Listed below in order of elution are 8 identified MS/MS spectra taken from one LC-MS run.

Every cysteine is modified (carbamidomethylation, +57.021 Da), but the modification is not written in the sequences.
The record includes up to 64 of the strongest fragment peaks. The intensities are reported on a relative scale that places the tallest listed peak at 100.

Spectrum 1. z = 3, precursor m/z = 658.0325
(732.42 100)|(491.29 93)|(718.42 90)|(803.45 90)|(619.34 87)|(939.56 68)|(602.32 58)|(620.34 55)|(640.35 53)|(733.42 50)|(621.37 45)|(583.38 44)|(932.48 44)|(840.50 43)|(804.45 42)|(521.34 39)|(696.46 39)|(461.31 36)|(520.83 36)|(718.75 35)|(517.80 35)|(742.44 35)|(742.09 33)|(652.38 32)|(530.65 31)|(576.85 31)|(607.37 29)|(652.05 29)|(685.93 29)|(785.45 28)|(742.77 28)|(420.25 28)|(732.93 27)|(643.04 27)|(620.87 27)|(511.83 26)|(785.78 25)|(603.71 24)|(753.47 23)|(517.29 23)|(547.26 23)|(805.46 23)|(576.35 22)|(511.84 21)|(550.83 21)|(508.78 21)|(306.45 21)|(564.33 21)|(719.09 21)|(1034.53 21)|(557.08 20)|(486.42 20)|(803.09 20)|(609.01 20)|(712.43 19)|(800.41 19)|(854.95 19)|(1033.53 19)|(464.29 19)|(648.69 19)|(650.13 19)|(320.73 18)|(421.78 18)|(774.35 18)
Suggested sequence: LKVNQIGSVTEAIQACKL - 0.99
Bond coverage: 11 of 17; Precursor neutral mass: 1971.076 Da
Ion assignments:
(732.42 100) y_6|(491.29 93) y_4|(718.42 90) ?|(803.45 90) y_7|(619.34 87) y_5|(939.56 68) b_9|(602.32 58) ?|(620.34 55) ?|(640.35 53) ?|(733.42 50) ?|(621.37 45) ?|(583.38 44) b_5|(932.48 44) y_8|(840.50 43) b_8|(804.45 42) y_7 isotope|(521.34 39) ?|(696.46 39) b_6|(461.31 36) ?|(520.83 36) b_10(2+)|(718.75 35) ?|(517.80 35) ?|(742.44 35) ?|(742.09 33) ?|(652.38 32) precursor-H2O(3+)|(530.65 31) ?|(576.85 31) ?|(607.37 29) ?|(652.05 29) ?|(685.93 29) ?|(785.45 28) y_7-H2O|(742.77 28) ?|(420.25 28) y_3|(732.93 27) ?|(643.04 27) ?|(620.87 27) b_12(2+)|(511.83 26) b_10-H2O(2+)|(785.78 25) ?|(603.71 24) ?|(753.47 23) b_7|(517.29 23) y_9(2+)|(547.26 23) ?|(805.46 23) ?|(576.35 22) b_11-H2O(2+)|(511.84 21) ?|(550.83 21) ?|(508.78 21) ?|(306.45 21) ?|(564.33 21) ?|(719.09 21) ?|(1034.53 21) ?|(557.08 20) ?|(486.42 20) ?|(803.09 20) ?|(609.01 20) ?|(712.43 19) ?|(800.41 19) ?|(854.95 19) ?|(1033.53 19) y_9|(464.29 19) ?|(648.69 19) ?|(650.13 19) ?|(320.73 18) ?|(421.78 18) ?|(774.35 18) ?

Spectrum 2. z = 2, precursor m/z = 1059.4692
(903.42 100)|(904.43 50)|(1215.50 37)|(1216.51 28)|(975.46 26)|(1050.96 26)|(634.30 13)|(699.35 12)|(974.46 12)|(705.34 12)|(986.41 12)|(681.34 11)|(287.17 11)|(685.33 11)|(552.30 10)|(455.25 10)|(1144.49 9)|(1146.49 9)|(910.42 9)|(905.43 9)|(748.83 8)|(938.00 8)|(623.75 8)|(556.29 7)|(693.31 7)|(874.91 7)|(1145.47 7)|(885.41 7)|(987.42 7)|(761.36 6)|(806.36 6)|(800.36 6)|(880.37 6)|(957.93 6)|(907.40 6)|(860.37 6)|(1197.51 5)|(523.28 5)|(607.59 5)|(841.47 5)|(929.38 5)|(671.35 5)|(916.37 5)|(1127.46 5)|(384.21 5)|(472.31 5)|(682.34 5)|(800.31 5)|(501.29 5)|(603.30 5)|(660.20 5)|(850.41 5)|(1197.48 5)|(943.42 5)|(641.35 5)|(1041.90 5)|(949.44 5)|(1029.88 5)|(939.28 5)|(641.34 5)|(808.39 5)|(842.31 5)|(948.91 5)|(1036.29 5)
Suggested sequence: SAQPATEDWSAAPTAQATEW - 0.99
Bond coverage: 12 of 19; Precursor neutral mass: 2116.924 Da
Ion assignments:
(903.42 100) y_8|(904.43 50) y_8 isotope|(1215.50 37) b_12|(1216.51 28) b_12 isotope|(975.46 26) ?|(1050.96 26) ?|(634.30 13) y_5|(699.35 12) ?|(974.46 12) y_9|(705.34 12) y_6|(986.41 12) b_9|(681.34 11) ?|(287.17 11) b_3|(685.33 11) b_7|(552.30 10) ?|(455.25 10) b_5|(1144.49 9) b_11|(1146.49 9) ?|(910.42 9) ?|(905.43 9) ?|(748.83 8) ?|(938.00 8) ?|(623.75 8) ?|(556.29 7) b_6|(693.31 7) ?|(874.91 7) ?|(1145.47 7) b_11 isotope|(885.41 7) y_8-H2O|(987.42 7) b_9 isotope|(761.36 6) ?|(806.36 6) y_7|(800.36 6) b_8|(880.37 6) ?|(957.93 6) ?|(907.40 6) ?|(860.37 6) ?|(1197.51 5) b_12-H2O|(523.28 5) ?|(607.59 5) ?|(841.47 5) ?|(929.38 5) ?|(671.35 5) ?|(916.37 5) ?|(1127.46 5) b_11-NH3|(384.21 5) b_4|(472.31 5) ?|(682.34 5) ?|(800.31 5) ?|(501.29 5) ?|(603.30 5) ?|(660.20 5) ?|(850.41 5) ?|(1197.48 5) ?|(943.42 5) ?|(641.35 5) ?|(1041.90 5) ?|(949.44 5) ?|(1029.88 5) ?|(939.28 5) ?|(641.34 5) ?|(808.39 5) ?|(842.31 5) ?|(948.91 5) ?|(1036.29 5) ?

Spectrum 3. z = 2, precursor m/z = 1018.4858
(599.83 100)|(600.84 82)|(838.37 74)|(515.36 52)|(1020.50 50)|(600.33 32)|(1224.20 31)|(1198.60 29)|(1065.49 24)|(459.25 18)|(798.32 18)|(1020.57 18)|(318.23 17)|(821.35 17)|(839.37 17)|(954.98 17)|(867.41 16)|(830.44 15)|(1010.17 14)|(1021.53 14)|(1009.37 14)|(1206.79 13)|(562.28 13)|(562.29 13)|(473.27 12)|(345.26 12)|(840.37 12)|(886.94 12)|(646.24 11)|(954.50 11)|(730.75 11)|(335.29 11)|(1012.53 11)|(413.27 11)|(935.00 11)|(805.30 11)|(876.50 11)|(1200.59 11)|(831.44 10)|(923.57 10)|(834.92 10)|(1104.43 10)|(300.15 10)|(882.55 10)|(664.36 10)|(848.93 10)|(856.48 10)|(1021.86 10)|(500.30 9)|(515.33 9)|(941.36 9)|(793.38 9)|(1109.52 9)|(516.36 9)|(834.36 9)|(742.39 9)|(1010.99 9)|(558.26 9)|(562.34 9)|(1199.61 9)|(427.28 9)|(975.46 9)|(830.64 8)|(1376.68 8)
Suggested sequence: AFVEFEDPRDAEDAVRGL - 0.90
Bond coverage: 6 of 17; Precursor neutral mass: 2034.957 Da
Ion assignments:
(599.83 100) y_11(2+)|(600.84 82) ?|(838.37 74) b_7|(515.36 52) y_5|(1020.50 50) ?|(600.33 32) ?|(1224.20 31) ?|(1198.60 29) y_11|(1065.49 24) ?|(459.25 18) ?|(798.32 18) ?|(1020.57 18) ?|(318.23 17) b_3|(821.35 17) ?|(839.37 17) b_7 isotope|(954.98 17) ?|(867.41 16) ?|(830.44 15) y_8|(1010.17 14) ?|(1021.53 14) ?|(1009.37 14) precursor-H2O(2+)|(1206.79 13) ?|(562.28 13) ?|(562.29 13) ?|(473.27 12) y_9(2+)|(345.26 12) y_3|(840.37 12) ?|(886.94 12) ?|(646.24 11) ?|(954.50 11) ?|(730.75 11) ?|(335.29 11) ?|(1012.53 11) ?|(413.27 11) ?|(935.00 11) ?|(805.30 11) ?|(876.50 11) ?|(1200.59 11) ?|(831.44 10) ?|(923.57 10) ?|(834.92 10) ?|(1104.43 10) ?|(300.15 10) b_3-H2O|(882.55 10) ?|(664.36 10) ?|(848.93 10) ?|(856.48 10) ?|(1021.86 10) ?|(500.30 9) ?|(515.33 9) ?|(941.36 9) ?|(793.38 9) ?|(1109.52 9) ?|(516.36 9) y_5 isotope|(834.36 9) ?|(742.39 9) y_7-NH3|(1010.99 9) ?|(558.26 9) ?|(562.34 9) ?|(1199.61 9) y_11 isotope|(427.28 9) y_4-NH3|(975.46 9) ?|(830.64 8) ?|(1376.68 8) ?

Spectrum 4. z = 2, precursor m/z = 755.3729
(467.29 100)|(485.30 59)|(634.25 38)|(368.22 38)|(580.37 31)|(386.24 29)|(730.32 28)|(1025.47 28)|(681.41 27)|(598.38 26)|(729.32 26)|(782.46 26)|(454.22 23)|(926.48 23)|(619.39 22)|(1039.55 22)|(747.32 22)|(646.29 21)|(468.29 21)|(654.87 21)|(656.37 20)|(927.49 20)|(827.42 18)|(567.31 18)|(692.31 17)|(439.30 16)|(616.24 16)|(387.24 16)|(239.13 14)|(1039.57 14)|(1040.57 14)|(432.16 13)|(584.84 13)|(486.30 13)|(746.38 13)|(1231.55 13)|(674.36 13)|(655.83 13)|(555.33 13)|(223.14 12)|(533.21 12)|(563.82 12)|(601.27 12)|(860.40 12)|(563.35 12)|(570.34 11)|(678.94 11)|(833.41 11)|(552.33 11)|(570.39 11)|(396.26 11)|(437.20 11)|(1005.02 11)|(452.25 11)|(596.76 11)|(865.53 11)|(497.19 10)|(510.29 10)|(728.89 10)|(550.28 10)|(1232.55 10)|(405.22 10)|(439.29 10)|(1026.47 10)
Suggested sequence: GLNTVLTTDNSDLF - 0.90
Bond coverage: 4 of 13; Precursor neutral mass: 1508.731 Da
Ion assignments:
(467.29 100) b_5-H2O|(485.30 59) b_5|(634.25 38) ?|(368.22 38) b_4-H2O|(580.37 31) b_6-H2O|(386.24 29) b_4|(730.32 28) ?|(1025.47 28) y_9|(681.41 27) b_7-H2O|(598.38 26) b_6|(729.32 26) ?|(782.46 26) b_8-H2O|(454.22 23) ?|(926.48 23) ?|(619.39 22) ?|(1039.55 22) ?|(747.32 22) ?|(646.29 21) ?|(468.29 21) ?|(654.87 21) ?|(656.37 20) ?|(927.49 20) ?|(827.42 18) ?|(567.31 18) ?|(692.31 17) y_6-H2O|(439.30 16) ?|(616.24 16) ?|(387.24 16) ?|(239.13 14) ?|(1039.57 14) ?|(1040.57 14) ?|(432.16 13) ?|(584.84 13) ?|(486.30 13) b_5 isotope|(746.38 13) precursor-H2O(2+)|(1231.55 13) b_12|(674.36 13) ?|(655.83 13) ?|(555.33 13) ?|(223.14 12) ?|(533.21 12) ?|(563.82 12) ?|(601.27 12) ?|(860.40 12) ?|(563.35 12) ?|(570.34 11) a_6|(678.94 11) ?|(833.41 11) ?|(552.33 11) ?|(570.39 11) ?|(396.26 11) ?|(437.20 11) ?|(1005.02 11) ?|(452.25 11) ?|(596.76 11) ?|(865.53 11) ?|(497.19 10) ?|(510.29 10) ?|(728.89 10) ?|(550.28 10) ?|(1232.55 10) b_12 isotope|(405.22 10) ?|(439.29 10) ?|(1026.47 10) y_9 isotope

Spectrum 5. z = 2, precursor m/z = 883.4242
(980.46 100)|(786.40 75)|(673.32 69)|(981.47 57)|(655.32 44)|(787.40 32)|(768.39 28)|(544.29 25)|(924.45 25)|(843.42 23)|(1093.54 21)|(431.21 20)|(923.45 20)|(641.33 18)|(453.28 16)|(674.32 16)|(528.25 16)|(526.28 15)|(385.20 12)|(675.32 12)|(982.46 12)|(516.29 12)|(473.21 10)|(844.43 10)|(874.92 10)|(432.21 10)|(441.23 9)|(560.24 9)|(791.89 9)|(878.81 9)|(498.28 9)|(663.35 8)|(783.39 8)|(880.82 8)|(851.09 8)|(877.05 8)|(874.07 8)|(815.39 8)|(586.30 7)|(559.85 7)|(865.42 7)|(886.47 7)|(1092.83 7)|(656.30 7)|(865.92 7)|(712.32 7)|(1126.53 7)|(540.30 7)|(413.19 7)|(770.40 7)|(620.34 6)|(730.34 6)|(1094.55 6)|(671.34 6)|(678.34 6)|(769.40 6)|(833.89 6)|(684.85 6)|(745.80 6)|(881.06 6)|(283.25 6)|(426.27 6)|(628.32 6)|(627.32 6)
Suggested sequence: SLDDLEIGPGQLSSSTF - 0.99
Bond coverage: 8 of 16; Precursor neutral mass: 1764.834 Da
Ion assignments:
(980.46 100) y_10|(786.40 75) b_7|(673.32 69) b_6|(981.47 57) y_10 isotope|(655.32 44) b_6-H2O|(787.40 32) b_7 isotope|(768.39 28) b_7-H2O|(544.29 25) b_5|(924.45 25) ?|(843.42 23) b_8|(1093.54 21) y_11|(431.21 20) b_4|(923.45 20) y_9|(641.33 18) y_6|(453.28 16) ?|(674.32 16) b_6 isotope|(528.25 16) y_5|(526.28 15) b_5-H2O|(385.20 12) ?|(675.32 12) ?|(982.46 12) ?|(516.29 12) a_5|(473.21 10) ?|(844.43 10) b_8 isotope|(874.92 10) ?|(432.21 10) ?|(441.23 9) y_4|(560.24 9) ?|(791.89 9) ?|(878.81 9) ?|(498.28 9) ?|(663.35 8) ?|(783.39 8) ?|(880.82 8) ?|(851.09 8) ?|(877.05 8) ?|(874.07 8) ?|(815.39 8) a_8|(586.30 7) ?|(559.85 7) ?|(865.42 7) ?|(886.47 7) ?|(1092.83 7) ?|(656.30 7) ?|(865.92 7) ?|(712.32 7) ?|(1126.53 7) ?|(540.30 7) ?|(413.19 7) b_4-H2O|(770.40 7) ?|(620.34 6) ?|(730.34 6) ?|(1094.55 6) y_11 isotope|(671.34 6) ?|(678.34 6) ?|(769.40 6) ?|(833.89 6) ?|(684.85 6) ?|(745.80 6) ?|(881.06 6) ?|(283.25 6) ?|(426.27 6) ?|(628.32 6) ?|(627.32 6) ?

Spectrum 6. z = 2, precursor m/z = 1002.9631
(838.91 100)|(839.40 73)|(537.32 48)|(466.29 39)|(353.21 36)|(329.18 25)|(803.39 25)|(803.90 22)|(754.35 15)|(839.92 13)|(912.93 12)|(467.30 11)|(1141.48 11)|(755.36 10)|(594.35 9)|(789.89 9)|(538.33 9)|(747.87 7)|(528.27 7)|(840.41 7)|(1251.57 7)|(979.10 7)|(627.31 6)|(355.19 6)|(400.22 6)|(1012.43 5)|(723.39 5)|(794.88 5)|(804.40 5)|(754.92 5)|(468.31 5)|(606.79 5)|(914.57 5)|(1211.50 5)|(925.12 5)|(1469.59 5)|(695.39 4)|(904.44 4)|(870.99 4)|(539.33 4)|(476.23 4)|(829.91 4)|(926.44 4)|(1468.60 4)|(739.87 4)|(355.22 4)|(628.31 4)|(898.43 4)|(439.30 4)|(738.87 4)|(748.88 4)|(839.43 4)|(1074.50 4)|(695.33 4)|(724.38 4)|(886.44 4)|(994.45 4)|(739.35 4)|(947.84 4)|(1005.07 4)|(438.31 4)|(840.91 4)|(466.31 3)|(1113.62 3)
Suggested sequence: [-17.0265]-QQILAGEYDHLPEQAFY - 0.99
Bond coverage: 11 of 16; Precursor neutral mass: 2003.912 Da
Ion assignments:
(838.91 100) b_15(2+)|(839.40 73) ?|(537.32 48) b_5|(466.29 39) b_4|(353.21 36) b_3|(329.18 25) y_2|(803.39 25) b_14(2+)|(803.90 22) ?|(754.35 15) y_6|(839.92 13) ?|(912.93 12) b_16(2+)|(467.30 11) ?|(1141.48 11) ?|(755.36 10) ?|(594.35 9) b_6|(789.89 9) ?|(538.33 9) b_5 isotope|(747.87 7) ?|(528.27 7) y_4|(840.41 7) ?|(1251.57 7) b_11|(979.10 7) ?|(627.31 6) ?|(355.19 6) ?|(400.22 6) y_3|(1012.43 5) ?|(723.39 5) b_7|(794.88 5) ?|(804.40 5) ?|(754.92 5) ?|(468.31 5) ?|(606.79 5) ?|(914.57 5) ?|(1211.50 5) ?|(925.12 5) ?|(1469.59 5) y_12 isotope|(695.39 4) a_7|(904.44 4) ?|(870.99 4) ?|(539.33 4) ?|(476.23 4) ?|(829.91 4) ?|(926.44 4) ?|(1468.60 4) y_12|(739.87 4) ?|(355.22 4) ?|(628.31 4) ?|(898.43 4) ?|(439.30 4) ?|(738.87 4) ?|(748.88 4) ?|(839.43 4) ?|(1074.50 4) ?|(695.33 4) ?|(724.38 4) ?|(886.44 4) b_8|(994.45 4) ?|(739.35 4) ?|(947.84 4) ?|(1005.07 4) ?|(438.31 4) a_4|(840.91 4) ?|(466.31 3) ?|(1113.62 3) ?

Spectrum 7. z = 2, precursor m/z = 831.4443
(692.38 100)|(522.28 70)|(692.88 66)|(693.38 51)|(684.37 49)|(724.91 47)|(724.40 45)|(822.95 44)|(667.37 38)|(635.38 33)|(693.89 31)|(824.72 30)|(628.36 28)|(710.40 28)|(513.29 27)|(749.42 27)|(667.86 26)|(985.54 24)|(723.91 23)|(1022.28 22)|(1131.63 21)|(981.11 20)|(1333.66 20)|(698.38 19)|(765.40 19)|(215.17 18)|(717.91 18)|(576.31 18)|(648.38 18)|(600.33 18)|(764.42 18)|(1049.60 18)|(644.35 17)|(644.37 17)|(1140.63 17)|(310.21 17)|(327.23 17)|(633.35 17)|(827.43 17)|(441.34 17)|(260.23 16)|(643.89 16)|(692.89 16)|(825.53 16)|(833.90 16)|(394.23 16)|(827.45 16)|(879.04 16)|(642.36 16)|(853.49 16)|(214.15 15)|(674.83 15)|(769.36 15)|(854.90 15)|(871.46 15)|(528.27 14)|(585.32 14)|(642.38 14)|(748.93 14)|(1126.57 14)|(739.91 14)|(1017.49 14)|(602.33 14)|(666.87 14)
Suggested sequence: TLNSDLARLGVQDLF - 0.99
Bond coverage: 8 of 14; Precursor neutral mass: 1660.874 Da
Ion assignments:
(692.38 100) b_13(2+)|(522.28 70) y_4|(692.88 66) ?|(693.38 51) ?|(684.37 49) ?|(724.91 47) ?|(724.40 45) y_13(2+)|(822.95 44) ?|(667.37 38) y_12(2+)|(635.38 33) ?|(693.89 31) ?|(824.72 30) ?|(628.36 28) ?|(710.40 28) ?|(513.29 27) b_5-H2O|(749.42 27) ?|(667.86 26) ?|(985.54 24) ?|(723.91 23) ?|(1022.28 22) ?|(1131.63 21) y_10|(981.11 20) ?|(1333.66 20) y_12|(698.38 19) b_7-NH3|(765.40 19) ?|(215.17 18) b_2|(717.91 18) ?|(576.31 18) ?|(648.38 18) ?|(600.33 18) ?|(764.42 18) ?|(1049.60 18) ?|(644.35 17) b_6|(644.37 17) ?|(1140.63 17) b_11|(310.21 17) ?|(327.23 17) ?|(633.35 17) ?|(827.43 17) ?|(441.34 17) ?|(260.23 16) ?|(643.89 16) ?|(692.89 16) ?|(825.53 16) ?|(833.90 16) ?|(394.23 16) y_3|(827.45 16) ?|(879.04 16) ?|(642.36 16) ?|(853.49 16) b_8-H2O|(214.15 15) ?|(674.83 15) ?|(769.36 15) ?|(854.90 15) ?|(871.46 15) b_8|(528.27 14) ?|(585.32 14) ?|(642.38 14) ?|(748.93 14) ?|(1126.57 14) ?|(739.91 14) ?|(1017.49 14) ?|(602.33 14) ?|(666.87 14) ?

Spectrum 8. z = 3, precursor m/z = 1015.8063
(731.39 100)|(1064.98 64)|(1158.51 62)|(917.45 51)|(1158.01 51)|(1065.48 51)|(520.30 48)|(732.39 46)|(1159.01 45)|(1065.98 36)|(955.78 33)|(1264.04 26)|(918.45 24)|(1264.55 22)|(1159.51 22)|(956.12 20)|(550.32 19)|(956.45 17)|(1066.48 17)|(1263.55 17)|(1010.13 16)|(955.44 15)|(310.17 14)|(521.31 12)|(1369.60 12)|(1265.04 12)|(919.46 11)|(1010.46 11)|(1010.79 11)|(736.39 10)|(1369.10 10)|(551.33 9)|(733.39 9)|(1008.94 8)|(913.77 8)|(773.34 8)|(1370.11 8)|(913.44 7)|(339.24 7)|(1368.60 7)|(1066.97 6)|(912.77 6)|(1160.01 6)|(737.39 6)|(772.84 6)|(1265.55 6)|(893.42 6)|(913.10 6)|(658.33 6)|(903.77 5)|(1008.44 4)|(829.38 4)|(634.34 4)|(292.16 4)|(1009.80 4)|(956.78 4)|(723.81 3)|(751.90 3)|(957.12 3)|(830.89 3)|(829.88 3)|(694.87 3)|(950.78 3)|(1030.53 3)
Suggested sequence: FTDHSDAGADELGEVIKDDIWPNPLQY - 0.90
Bond coverage: 10 of 26; Precursor neutral mass: 3044.397 Da
Ion assignments:
(731.39 100) y_6|(1064.98 64) b_20(2+)|(1158.51 62) b_21(2+)|(917.45 51) y_7|(1158.01 51) ?|(1065.48 51) ?|(520.30 48) y_4|(732.39 46) y_6 isotope|(1159.01 45) ?|(1065.98 36) ?|(955.78 33) b_26(3+)|(1264.04 26) ?|(918.45 24) y_7 isotope|(1264.55 22) ?|(1159.51 22) ?|(956.12 20) ?|(550.32 19) ?|(956.45 17) ?|(1066.48 17) ?|(1263.55 17) b_23(2+)|(1010.13 16) precursor-H2O(3+)|(955.44 15) ?|(310.17 14) y_2|(521.31 12) y_4 isotope|(1369.60 12) ?|(1265.04 12) ?|(919.46 11) ?|(1010.46 11) ?|(1010.79 11) ?|(736.39 10) ?|(1369.10 10) b_25(2+)|(551.33 9) ?|(733.39 9) ?|(1008.94 8) b_19(2+)|(913.77 8) ?|(773.34 8) ?|(1370.11 8) ?|(913.44 7) ?|(339.24 7) ?|(1368.60 7) ?|(1066.97 6) ?|(912.77 6) ?|(1160.01 6) ?|(737.39 6) ?|(772.84 6) b_15(2+)|(1265.55 6) ?|(893.42 6) b_17(2+)|(913.10 6) ?|(658.33 6) ?|(903.77 5) ?|(1008.44 4) ?|(829.38 4) b_16(2+)|(634.34 4) y_5|(292.16 4) y_2-H2O|(1009.80 4) ?|(956.78 4) ?|(723.81 3) ?|(751.90 3) ?|(957.12 3) ?|(830.89 3) ?|(829.88 3) ?|(694.87 3) y_11(2+)|(950.78 3) ?|(1030.53 3) y_8

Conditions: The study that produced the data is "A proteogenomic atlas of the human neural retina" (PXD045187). The sample derives from Homo sapiens. The sample: material: neural retina; clinical group: healthy (no visual impairment). For digestion, chymotrypsin was used. Tandem mass spectra were obtained on timsTOF Pro 2. MS2 resolution: low (0.5 m/z tolerance).